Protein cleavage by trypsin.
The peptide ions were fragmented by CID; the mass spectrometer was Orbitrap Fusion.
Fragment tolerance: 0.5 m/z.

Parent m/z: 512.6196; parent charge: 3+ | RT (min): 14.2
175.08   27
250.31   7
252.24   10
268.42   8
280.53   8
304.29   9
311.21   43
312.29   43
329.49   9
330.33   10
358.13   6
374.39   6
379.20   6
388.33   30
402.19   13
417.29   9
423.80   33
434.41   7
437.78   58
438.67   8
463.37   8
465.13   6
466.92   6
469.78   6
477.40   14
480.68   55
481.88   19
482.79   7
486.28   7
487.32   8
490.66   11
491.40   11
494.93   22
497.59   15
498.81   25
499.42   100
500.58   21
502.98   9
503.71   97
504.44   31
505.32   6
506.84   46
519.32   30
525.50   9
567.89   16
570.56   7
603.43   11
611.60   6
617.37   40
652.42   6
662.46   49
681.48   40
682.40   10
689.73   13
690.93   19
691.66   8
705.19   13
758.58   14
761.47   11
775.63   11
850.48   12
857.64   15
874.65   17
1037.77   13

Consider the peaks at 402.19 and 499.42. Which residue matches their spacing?
Difference 97.23, in line with proline (P) (residue mass 97.05).

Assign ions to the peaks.
175.08: y1 +R, 402.19: y3 +VQ, 499.42: y4 +P, 250.31: y4 2+, 662.46: y5 +Y, 761.47: y6 +V, 775.63: b5, 388.33: b5 2+, 874.65: b6 +V, 437.78: b6 2+, 1037.77: b7 +Y, 519.32: b7 2+, 567.89: b8 2+ +P, 617.37: b9 2+ +V, 681.48: b10 2+ +Q, 506.84: prec-H2O 3+, 500.58: y4 13C

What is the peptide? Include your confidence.
[TMT6plex]-RSSSQVYPVQR
Match probability: 0.99

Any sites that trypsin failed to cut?
Yes: after R1 (1 in all).

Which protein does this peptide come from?
Carboxypeptidase N catalytic chain (Cpn1, Q9JJN5), residues 417 to 427.

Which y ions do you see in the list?
y1, y3, y4, y5 and y6.

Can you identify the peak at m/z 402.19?
m/z 402.19 is y3: the last 3 residues (VQR), charge 1+.